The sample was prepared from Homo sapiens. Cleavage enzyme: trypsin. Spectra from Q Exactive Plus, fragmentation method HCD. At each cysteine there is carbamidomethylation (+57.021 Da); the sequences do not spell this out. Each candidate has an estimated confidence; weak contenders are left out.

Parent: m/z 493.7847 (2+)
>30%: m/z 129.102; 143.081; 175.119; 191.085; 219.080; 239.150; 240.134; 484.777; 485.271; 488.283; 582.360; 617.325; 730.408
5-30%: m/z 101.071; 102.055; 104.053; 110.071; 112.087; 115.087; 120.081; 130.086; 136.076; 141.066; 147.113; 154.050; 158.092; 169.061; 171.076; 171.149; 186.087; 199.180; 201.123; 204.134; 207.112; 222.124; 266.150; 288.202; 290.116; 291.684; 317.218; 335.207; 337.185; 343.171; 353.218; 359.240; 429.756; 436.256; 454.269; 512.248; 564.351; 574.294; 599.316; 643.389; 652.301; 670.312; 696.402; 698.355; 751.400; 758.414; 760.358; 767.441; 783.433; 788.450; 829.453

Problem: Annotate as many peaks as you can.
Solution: 175.119: y1 | 288.202: y2 | 359.240: y3 | 488.283: y4 | 617.325: y5 | 730.408: y6 | 429.756: y7^2 | 158.092: y1-17 | 599.316: y5-18 | 239.150: b2-18 | 240.134: b2-17 | 353.218: b3-17 | 101.071: a1 | 484.777: prec-18^2 | 485.271: prec-17^2 | 102.055: imm. E | 112.087: imm. R-17

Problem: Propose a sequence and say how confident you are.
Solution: QKLEEALR (confidence 0.99)

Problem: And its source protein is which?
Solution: Ras association domain-containing protein 3 (RASSF3, Q86WH2), residues 225 to 232; the same sequence is also encoded elsewhere (other genes: 1).

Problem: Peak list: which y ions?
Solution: y1, y2, y3, y4, y5, y6 and y7.

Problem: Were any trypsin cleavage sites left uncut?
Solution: Missed cleavage count: 1; located after K2.

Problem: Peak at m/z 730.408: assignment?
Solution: The identity of the m/z 730.408 peak is y6: the last 6 residues (LEEALR), charge 1+.